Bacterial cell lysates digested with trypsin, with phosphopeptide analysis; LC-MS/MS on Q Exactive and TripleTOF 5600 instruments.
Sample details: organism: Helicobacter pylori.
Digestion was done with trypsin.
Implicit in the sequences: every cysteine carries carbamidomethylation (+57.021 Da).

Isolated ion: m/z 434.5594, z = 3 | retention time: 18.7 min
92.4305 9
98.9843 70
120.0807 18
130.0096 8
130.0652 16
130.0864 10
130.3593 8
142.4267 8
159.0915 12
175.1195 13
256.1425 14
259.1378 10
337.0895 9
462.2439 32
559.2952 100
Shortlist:
- ELASWGVPWTR (prob. 90%)
Mods: none
Chemical formula: C61H88N16O16
Calculated monoisotopic mass: 1300.6564 Da
Mass error: -0.0 ppm
Share of listed intensity explained: 50%
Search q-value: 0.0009
From protein: Fumarate reductase flavoprotein subunit (frdA, O06913)
Residues: 99-109
Taxon: Helicobacter pylori
Neutral mass: 1300.656 Da
Residues the ladder does not order: E1-V7, W9-T10
Labelled peaks:
92.4305 9 unassigned
98.9843 70 unassigned
120.0807 18 unassigned
130.0096 8 unassigned
130.0652 16 unassigned
130.0864 10 unassigned
130.3593 8 unassigned
142.4267 8 unassigned
159.0915 12 Imm-W
175.1195 13 y1
256.1425 14 unassigned
259.1378 10 y2-NH3
337.0895 9 unassigned
462.2439 32 y3
559.2952 100 y4